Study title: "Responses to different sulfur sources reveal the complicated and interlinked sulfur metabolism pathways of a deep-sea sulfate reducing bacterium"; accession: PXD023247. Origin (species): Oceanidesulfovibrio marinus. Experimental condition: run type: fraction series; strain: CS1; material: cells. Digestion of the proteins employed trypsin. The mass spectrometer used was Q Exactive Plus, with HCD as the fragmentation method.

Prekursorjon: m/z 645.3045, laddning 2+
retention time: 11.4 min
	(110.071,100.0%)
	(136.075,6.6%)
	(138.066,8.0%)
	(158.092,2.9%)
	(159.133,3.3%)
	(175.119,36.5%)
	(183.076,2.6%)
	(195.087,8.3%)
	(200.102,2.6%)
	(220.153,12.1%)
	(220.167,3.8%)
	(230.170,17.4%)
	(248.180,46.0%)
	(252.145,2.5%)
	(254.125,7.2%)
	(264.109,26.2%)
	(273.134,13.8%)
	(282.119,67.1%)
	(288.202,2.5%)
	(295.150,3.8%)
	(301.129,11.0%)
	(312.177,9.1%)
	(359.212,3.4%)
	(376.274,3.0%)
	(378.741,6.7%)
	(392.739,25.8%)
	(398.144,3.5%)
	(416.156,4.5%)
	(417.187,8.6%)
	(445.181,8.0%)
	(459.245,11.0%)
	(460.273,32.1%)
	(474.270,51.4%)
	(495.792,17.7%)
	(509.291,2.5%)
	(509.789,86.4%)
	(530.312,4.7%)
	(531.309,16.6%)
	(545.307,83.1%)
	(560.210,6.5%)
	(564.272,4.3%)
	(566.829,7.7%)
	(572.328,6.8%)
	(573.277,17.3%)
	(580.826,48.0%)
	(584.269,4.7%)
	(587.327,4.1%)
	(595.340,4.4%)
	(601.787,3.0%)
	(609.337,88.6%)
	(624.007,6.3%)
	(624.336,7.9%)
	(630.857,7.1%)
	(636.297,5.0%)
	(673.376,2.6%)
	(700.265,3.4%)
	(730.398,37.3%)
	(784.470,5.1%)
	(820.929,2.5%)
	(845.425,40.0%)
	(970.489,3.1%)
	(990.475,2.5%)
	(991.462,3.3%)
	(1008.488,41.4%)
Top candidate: SGHYDGTIFHR
Posterior probability: 0.99
Not ruled out: -
Mass error: -0.3 ppm
Matched intensity: 44%
Bonds covered: 10 of 10
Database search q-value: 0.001
Protein match: Peptidyl-prolyl cis-trans isomerase (DQK91_13700, A0A6P1ZFC3)
Position in protein: 33-43
Measured neutral mass: 1288.594 Da
Residues the ladder does not order: none
Annotation:
  110.071 imm(H)
  282.119 b3
  1008.488 y8
  845.425 y7
  730.398 y6
  175.119 y1
  264.109 b3-H2O
  573.277 y9++
  273.134 int HY-CO
  459.245 y3
  301.129 int HY
  312.177 y2
  417.187 a4
  195.087 int GH
  445.181 b4
  254.125 a3
  572.328 y4
  136.075 imm(Y)
  560.210 b5
  636.297 parent-H2O++
  416.156 int HYD
  564.272 y9-H2O++
  295.150 y2-NH3
  700.265 b7-H2O
  991.462 y8-NH3
  601.787 y10++
  158.092 y1-NH3
  673.376 y5
  990.475 y8-H2O